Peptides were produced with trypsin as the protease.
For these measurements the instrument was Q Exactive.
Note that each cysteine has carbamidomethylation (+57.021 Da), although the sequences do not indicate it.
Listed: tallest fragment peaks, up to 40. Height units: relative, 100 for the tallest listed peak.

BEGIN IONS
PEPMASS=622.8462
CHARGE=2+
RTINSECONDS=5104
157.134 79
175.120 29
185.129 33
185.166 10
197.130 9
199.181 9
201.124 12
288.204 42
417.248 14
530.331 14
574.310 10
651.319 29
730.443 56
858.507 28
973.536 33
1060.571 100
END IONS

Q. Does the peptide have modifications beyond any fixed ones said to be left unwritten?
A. No modification to report.

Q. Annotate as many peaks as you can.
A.
- y1 +R, 175.12
- y2 +L, 288.20
- y3 +E, 417.25
- y4 +L, 530.33
- y6 +SL, 730.44
- y7 +Q, 858.51
- y8 +D, 973.54
- y9 +S, 1060.57
- b2 +AL, 185.13
- a2, 157.13
- int. LS, 201.12

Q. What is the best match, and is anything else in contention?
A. ALSDQSLLELR (0.99)

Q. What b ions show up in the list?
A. b2.

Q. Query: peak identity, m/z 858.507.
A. m/z 858.507 corresponds to y7, i.e. the last 7 residues (QSLLELR), charge 1+.

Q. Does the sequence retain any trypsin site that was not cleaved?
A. None present.